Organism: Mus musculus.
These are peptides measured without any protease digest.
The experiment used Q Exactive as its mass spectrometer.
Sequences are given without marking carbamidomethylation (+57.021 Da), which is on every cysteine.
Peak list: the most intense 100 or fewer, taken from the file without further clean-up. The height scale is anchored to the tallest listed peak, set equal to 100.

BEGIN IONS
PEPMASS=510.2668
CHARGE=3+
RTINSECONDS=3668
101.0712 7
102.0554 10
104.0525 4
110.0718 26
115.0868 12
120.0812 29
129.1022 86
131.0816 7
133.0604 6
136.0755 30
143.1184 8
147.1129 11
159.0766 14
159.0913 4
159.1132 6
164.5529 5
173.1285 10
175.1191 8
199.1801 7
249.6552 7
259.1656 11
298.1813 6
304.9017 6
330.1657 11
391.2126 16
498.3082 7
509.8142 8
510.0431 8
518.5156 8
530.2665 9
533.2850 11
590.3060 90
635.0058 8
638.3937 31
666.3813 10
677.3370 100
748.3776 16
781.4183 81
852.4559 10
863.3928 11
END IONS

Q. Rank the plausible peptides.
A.
  LLRDPADASGTRWA: 0.99

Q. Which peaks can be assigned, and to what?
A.
m/z 131.0816: internal-AS-CO
m/z 159.0766: internal-AS
m/z 159.0913: W immonium
m/z 199.1801: a2
m/z 249.6552: b4++
m/z 298.1813: b5++
m/z 330.1657: y6-H2O++
m/z 391.2126: b7++
m/z 498.3082: b4
m/z 533.2850: y4
m/z 590.3060: y5
m/z 638.3937: a6
m/z 666.3813: b6
m/z 677.3370: y6
m/z 748.3776: y7
m/z 781.4183: b7
m/z 852.4559: b8
m/z 863.3928: y8

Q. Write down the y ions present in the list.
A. y4, y5, y6, y7 and y8.

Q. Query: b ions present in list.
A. b4, b5, b6, b7 and b8.

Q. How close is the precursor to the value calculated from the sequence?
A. The calculated value is m/z 510.2671, and the resulting error is -0.5 ppm.

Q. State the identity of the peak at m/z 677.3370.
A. That peak, m/z 677.3370, is y6: the last 6 residues (SGTRWA), charge 1+.